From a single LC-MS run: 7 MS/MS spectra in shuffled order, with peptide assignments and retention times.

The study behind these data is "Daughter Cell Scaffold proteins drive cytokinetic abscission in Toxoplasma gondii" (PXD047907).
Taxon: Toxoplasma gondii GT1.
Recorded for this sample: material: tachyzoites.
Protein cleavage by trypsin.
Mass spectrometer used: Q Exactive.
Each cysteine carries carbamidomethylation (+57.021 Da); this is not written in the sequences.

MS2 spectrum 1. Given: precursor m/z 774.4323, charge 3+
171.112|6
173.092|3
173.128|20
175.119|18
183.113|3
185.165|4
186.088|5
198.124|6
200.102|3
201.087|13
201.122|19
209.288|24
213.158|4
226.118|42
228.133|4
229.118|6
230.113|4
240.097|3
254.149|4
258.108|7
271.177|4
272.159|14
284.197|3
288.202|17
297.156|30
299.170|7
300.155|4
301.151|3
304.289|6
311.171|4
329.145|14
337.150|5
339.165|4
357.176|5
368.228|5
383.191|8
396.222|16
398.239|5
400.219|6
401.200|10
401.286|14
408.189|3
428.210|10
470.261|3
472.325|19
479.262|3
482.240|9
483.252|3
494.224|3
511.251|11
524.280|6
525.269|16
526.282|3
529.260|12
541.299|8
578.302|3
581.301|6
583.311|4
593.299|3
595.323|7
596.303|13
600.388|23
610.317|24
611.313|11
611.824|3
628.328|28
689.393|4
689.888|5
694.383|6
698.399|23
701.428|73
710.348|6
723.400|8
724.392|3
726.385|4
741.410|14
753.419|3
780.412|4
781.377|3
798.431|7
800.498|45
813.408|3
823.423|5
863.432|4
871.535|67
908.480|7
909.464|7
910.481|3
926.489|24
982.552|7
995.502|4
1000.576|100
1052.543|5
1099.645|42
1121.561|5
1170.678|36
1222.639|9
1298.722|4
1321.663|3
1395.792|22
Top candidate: SLAEQVIGQPQAVEAVTQAILR
Confidence: 0.99
Peak annotations:
y1 175.12
y2 288.20
y3 401.29
y4 472.33
y5 600.39
y6 701.43
y7 800.50
y8 871.54
y9 1000.58
y10 1099.65
y11 1170.68
y12 1298.72
y13 1395.79
y13^2 698.40
b2 201.12
b3 272.16
b4 401.20
b5 529.26
b6 628.33
b7 741.41
b8 798.43
b9 926.49
b12 1222.64
y2-NH3 271.18
y9-H2O 982.55
y13-H2O^2 689.39
y13-NH3^2 689.89
y14-H2O^2 753.42
b2-H2O 183.11
b3-H2O 254.15
b4-H2O 383.19
b5-H2O 511.25
b6-H2O 610.32
b7-H2O 723.40
b7-NH3 724.39
b8-H2O 780.41
b9-H2O 908.48
b9-NH3 909.46
a2 173.13
int IG 171.11
int AE-CO 173.09
int VI-CO 185.17
int GQ 186.09
int QP-CO 198.12
int QA 200.10
int AE 201.09
int VI 213.16
int QP 226.12
int QV 228.13
int VE 229.12
int TQ 230.11
int EQ-H2O 240.10
int EQ 258.11
int PQA 297.16
int IGQ 299.17
int AVE 300.16
int TQA 301.15
int AEQ 329.15
int EQV-H2O 339.17
int EQV 357.18
int IGQP 396.22
int QVIG 398.24
int AVTQ 400.22
int AEQV 428.21
int EQVI 470.26
int PQAVE 525.27
int PQAVEA 596.30
Eluted at 54.8 min

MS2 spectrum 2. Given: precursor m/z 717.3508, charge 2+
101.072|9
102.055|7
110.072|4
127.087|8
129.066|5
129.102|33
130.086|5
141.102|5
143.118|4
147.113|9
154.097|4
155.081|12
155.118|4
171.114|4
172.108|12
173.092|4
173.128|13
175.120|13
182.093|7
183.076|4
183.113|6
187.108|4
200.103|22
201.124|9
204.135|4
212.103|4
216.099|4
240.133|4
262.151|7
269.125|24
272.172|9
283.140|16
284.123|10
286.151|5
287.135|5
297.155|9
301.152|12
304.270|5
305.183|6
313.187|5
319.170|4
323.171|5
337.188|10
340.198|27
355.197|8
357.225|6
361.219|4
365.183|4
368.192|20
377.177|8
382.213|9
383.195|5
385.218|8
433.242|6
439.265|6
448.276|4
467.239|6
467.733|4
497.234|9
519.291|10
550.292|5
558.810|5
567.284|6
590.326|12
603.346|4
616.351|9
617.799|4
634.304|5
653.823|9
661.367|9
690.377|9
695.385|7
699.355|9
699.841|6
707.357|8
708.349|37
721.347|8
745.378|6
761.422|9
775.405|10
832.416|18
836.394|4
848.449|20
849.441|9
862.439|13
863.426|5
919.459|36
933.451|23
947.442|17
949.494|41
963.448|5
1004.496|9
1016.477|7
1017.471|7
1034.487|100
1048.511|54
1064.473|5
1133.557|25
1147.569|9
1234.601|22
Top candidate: AGASVTDSEGTSVPR
Confidence: 0.99
Peak annotations:
y1 175.12
y2 272.17
y7 745.38
y8 832.42
y9 947.44
y11 1147.57
y12 1234.60
y12^2 617.80
b2 129.07
b3 200.10
b4 287.14
b3-H2O 182.09
b4-H2O 269.13
b5-H2O 368.19
a2 101.07
a3 172.11
p-H2O^2 708.35
int GAS 216.10
Imm-E 102.06
Eluted at 22.2 min

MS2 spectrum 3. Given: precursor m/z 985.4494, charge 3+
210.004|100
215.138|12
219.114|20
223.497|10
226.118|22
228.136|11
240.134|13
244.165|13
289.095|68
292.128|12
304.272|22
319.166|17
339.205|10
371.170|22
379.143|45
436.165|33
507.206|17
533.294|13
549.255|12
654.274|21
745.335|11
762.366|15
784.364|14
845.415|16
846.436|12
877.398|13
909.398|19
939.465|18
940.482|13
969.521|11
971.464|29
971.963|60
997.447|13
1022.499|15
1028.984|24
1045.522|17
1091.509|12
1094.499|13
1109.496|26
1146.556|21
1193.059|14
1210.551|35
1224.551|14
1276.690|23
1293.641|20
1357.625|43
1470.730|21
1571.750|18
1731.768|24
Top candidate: AFCQFIMDPICTLFTSIM(ox)NDEKEK
Confidence: 0.99
Peak annotations:
y4 533.29
y6 762.37
y7 909.40
y8 1022.50
y9 1109.50
y10 1210.55
y11 1357.63
y12 1470.73
y13 1571.75
y14 1731.77
y16^2 971.46
y17^2 1028.98
y18^2 1094.50
b2 219.11
b3 379.14
b4 507.21
b5 654.27
y6-NH3 745.34
y9-CH4SO 1045.52
y9-H2O 1091.51
y10-CH4SO 1146.56
y16-CH4SO^2 939.47
int FCQ 436.17
y16^2 13C 971.96
Eluted at 60.6 min

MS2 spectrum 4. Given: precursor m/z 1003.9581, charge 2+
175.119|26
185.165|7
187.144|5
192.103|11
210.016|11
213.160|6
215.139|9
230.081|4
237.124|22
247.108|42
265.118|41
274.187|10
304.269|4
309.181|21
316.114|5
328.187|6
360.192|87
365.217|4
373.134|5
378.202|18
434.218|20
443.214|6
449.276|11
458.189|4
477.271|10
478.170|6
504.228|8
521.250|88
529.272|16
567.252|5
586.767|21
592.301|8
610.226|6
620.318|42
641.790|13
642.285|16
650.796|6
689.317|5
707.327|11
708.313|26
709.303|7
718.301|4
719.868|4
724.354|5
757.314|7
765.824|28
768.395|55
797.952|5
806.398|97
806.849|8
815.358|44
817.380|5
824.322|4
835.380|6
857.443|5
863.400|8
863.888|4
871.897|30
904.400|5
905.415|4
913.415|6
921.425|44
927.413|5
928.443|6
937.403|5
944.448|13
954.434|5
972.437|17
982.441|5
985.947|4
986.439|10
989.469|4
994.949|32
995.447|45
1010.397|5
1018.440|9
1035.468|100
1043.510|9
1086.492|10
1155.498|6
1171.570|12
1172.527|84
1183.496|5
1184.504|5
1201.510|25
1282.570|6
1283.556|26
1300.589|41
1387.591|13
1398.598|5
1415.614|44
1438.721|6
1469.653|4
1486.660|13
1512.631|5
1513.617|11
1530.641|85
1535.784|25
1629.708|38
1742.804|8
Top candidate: YTIVDDQHNDWVSCVR
Confidence: 0.99
Peak annotations:
y1 175.12
y2 274.19
y3 434.22
y4 521.25
y5 620.32
y6 806.40
y7 921.43
y8 1035.47
y9 1172.53
y9^2 586.77
y10 1300.59
y10^2 650.80
y11 1415.61
y11^2 708.31
y12 1530.64
y12^2 765.82
y13 1629.71
y13^2 815.36
y14 1742.80
y14^2 871.90
b2 265.12
b3 378.20
b4 477.27
b5 592.30
b6 707.33
b7 835.38
b8 972.44
b9 1086.49
b10 1201.51
b11 1387.59
b12 1486.66
y4-NH3 504.23
y7-NH3 904.40
y8-NH3 1018.44
y9-NH3 1155.50
y10-H2O 1282.57
y10-NH3 1283.56
y10-H2O^2 641.79
y10-NH3^2 642.29
y11-NH3 1398.60
y12-H2O 1512.63
y12-NH3 1513.62
y12-NH3^2 757.31
y13-NH3^2 806.85
y15-H2O^2 913.42
b2-H2O 247.11
b3-H2O 360.19
b6-H2O 689.32
b7-H2O 817.38
b8-H2O 954.43
b10-H2O 1183.50
a2 237.12
a4 449.28
a8 944.45
p-H2O^2 994.95
p-NH3^2 995.45
int IV-CO 185.17
int TI-CO 187.14
int IV 213.16
int TI 215.14
int IVD 328.19
int IVDD 443.21
int VDDQ 458.19
b10-H2O 13C 1184.50
Eluted at 35.9 min

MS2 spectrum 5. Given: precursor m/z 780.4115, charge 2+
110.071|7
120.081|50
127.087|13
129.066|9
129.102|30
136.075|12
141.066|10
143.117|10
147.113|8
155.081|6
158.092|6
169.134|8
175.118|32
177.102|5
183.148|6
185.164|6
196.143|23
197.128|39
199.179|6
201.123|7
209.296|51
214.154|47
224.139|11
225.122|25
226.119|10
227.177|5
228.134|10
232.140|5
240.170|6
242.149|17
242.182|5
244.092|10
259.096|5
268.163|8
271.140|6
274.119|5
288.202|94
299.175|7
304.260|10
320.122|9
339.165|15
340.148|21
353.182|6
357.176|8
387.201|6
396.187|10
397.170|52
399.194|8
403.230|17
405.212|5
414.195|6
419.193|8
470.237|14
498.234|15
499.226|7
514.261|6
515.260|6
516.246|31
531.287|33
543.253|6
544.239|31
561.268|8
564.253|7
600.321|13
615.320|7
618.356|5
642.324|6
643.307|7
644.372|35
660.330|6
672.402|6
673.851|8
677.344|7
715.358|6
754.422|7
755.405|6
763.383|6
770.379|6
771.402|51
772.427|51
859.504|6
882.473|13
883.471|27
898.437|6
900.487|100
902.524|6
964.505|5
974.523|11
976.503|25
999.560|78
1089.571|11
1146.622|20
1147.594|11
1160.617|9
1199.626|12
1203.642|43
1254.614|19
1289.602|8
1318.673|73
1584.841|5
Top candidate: QLDGFVQQIQDLR
Confidence: 0.99
Peak annotations:
y1 175.12
y2 288.20
y3 403.23
y4 531.29
y5 644.37
y6 772.43
y7 900.49
y8 999.56
y9 1146.62
y10 1203.64
y11 1318.67
b2 242.15
b3 357.18
b4 414.20
b5 561.27
b6 660.33
y1-NH3 158.09
y4-NH3 514.26
y6-H2O 754.42
y6-NH3 755.41
y7-H2O 882.47
b2-H2O 224.14
b2-NH3 225.12
b3-H2O 339.17
b3-NH3 340.15
b4-H2O 396.19
b4-NH3 397.17
b5-H2O 543.25
b5-NH3 544.24
b6-H2O 642.32
b6-NH3 643.31
b7-H2O 770.38
b8-H2O 898.44
b11-H2O 1254.61
a2 214.15
p-H2O^2 771.40
int VQ 228.13
int QD 244.09
int DGF 320.12
int DGFV 419.19
Imm-F 120.08
Eluted at 43.0 min

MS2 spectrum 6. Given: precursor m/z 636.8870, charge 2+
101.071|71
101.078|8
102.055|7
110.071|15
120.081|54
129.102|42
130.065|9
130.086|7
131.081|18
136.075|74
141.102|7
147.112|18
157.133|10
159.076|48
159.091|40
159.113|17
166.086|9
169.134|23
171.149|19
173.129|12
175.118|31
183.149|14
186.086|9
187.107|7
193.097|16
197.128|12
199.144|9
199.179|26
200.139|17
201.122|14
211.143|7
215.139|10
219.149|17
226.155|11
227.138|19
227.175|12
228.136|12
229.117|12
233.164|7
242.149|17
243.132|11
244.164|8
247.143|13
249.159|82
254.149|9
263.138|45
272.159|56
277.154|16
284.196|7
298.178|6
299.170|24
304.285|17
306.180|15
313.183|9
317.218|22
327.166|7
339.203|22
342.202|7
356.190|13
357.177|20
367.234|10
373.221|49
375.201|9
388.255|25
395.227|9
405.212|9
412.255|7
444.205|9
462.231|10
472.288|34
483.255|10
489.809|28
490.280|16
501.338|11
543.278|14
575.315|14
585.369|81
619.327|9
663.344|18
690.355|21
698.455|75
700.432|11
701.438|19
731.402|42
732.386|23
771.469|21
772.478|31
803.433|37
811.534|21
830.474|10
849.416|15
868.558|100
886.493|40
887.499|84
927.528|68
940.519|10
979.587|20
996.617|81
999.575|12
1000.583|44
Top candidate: YIQGLILVPTR
Confidence: 0.99
Peak annotations:
y1 175.12
y3 373.22
y4 472.29
y5 585.37
y6 698.46
y7 811.53
y8 868.56
y9 996.62
b2 277.15
b3 405.21
b4 462.23
b5 575.32
y3-NH3 356.19
y9-H2O^2 489.81
b9-H2O 979.59
a2 249.16
int GLI 284.20
int VPT 298.18
int IQG 299.17
int IQGL 412.26
Imm-Q 101.07
Imm-Y 136.08
Further peaks fit a co-eluting peptide: SALLDAAQIAGLK, 2+, precursor 635.87. Ions: y1 147.11, b2 159.08, b3 272.16, y3 317.22, y4 388.26, y5 501.34, y7 700.43, y8 771.47, y9 886.49, y10 999.58
Eluted at 42.6 min

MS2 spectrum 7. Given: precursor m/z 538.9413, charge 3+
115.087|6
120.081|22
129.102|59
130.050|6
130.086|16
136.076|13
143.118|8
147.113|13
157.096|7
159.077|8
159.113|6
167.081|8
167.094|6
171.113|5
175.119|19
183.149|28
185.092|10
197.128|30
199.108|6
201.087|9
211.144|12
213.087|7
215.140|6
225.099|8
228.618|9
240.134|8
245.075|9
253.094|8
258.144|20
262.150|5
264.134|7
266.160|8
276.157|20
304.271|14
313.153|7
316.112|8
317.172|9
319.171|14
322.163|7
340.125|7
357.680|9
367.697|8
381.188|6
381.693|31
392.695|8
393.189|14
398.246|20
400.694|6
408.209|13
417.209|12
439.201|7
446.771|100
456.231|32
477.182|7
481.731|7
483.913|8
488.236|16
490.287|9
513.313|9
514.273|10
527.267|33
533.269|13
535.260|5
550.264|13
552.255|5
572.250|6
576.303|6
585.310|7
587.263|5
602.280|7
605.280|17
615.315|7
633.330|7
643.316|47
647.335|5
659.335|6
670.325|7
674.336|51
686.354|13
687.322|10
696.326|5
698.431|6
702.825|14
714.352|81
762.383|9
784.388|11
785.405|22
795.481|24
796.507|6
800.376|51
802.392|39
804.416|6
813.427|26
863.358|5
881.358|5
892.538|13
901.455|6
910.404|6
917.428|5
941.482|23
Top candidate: RGQTAEAVQFAHGSR
Confidence: 0.99
Peak annotations:
y1 175.12
y2 262.15
y3 319.17
y4 456.23
y4^2 228.62
y5 527.27
y5^2 264.13
y6 674.34
y7 802.39
y8 901.46
b5 514.27
b6 643.32
b6^2 322.16
b7 714.35
b7^2 357.68
b8 813.43
b9 941.48
y4-NH3 439.20
y7-H2O 784.39
y7-H2O^2 392.70
y7-NH3^2 393.19
b6-H2O^2 313.15
a7 686.35
p-NH3^3 533.27
Imm-F 120.08
Eluted at 16.4 min